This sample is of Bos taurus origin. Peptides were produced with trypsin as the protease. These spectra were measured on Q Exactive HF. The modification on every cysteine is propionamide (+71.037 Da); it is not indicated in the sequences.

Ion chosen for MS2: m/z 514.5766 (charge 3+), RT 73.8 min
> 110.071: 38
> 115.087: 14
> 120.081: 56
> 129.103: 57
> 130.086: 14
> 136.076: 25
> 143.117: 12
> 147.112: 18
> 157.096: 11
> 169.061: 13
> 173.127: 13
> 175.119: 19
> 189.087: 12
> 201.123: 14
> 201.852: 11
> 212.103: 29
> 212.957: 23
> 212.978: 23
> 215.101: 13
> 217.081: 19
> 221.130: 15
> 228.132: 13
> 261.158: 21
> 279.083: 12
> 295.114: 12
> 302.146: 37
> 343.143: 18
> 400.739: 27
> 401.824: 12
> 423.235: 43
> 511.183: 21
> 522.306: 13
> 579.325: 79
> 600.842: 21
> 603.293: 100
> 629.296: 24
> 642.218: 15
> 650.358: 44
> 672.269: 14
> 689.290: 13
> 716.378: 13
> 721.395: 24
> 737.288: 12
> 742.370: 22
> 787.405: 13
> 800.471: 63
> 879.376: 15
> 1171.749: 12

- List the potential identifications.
  1) DTFM[Oxidation]MIALPNMNK (probable, 95%)

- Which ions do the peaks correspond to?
  120.08,F immonium
129.10,y1-H2O
130.09,y1-NH3
147.11,y1
189.09,a2
217.08,b2
261.16,y2
302.15,y5++
343.14,int. PNM
511.18,b4
603.29,y5
642.22,b5
716.38,y6
737.29,b6-H2O
787.41,y7